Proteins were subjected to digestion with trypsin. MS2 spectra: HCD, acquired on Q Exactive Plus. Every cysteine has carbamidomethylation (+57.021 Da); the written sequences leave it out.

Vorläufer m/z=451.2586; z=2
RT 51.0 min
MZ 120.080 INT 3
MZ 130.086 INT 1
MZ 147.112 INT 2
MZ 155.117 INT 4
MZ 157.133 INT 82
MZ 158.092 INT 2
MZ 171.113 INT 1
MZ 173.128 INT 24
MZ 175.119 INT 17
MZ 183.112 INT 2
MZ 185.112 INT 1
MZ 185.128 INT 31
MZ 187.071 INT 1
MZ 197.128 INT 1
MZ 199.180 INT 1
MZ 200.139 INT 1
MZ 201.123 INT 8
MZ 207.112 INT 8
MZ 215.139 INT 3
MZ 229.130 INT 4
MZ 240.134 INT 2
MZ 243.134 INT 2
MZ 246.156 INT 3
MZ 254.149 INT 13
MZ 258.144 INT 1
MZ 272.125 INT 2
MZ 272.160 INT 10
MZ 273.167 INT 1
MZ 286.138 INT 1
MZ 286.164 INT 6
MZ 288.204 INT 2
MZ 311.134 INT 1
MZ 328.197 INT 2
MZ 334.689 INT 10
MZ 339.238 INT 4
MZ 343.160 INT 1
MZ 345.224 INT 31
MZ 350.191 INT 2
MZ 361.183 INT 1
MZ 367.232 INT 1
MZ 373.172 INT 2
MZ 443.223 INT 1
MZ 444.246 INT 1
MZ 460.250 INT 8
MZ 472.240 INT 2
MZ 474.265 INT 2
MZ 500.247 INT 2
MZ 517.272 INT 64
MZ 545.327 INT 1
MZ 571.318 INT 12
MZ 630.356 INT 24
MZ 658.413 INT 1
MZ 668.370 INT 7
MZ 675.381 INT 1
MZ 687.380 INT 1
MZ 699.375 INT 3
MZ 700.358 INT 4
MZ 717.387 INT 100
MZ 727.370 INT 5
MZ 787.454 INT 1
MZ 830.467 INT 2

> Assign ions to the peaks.
157.133 a2, 158.092 y1-NH3, 171.113 internal LG, 173.128 internal LS-CO, 175.119 y1, 183.112 internal LS-H2O, 185.128 b2, 201.123 internal LS, 229.130 y2-NH3, 240.134 internal SLG-H2O, 246.156 y2, 254.149 b3-H2O, 258.144 internal SLG, 272.125 internal GDV, 272.160 b3, 286.138 internal LGD, 328.197 y3-NH3, 343.160 internal GDVA, 345.224 y3, 350.191 y7-H2O^2, 367.232 b4-H2O, 373.172 internal SLGD, 443.223 y4-NH3, 460.250 y4, 500.247 y5-NH3, 517.272 y5, 630.356 y6, 699.375 y7-H2O, 700.358 y7-NH3, 717.387 y7, 830.467 y8

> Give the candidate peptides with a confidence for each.
ALSLGDVAR (0.99)

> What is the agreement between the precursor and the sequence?
The calculated m/z comes out at 451.2587, for an error of -0.3 ppm.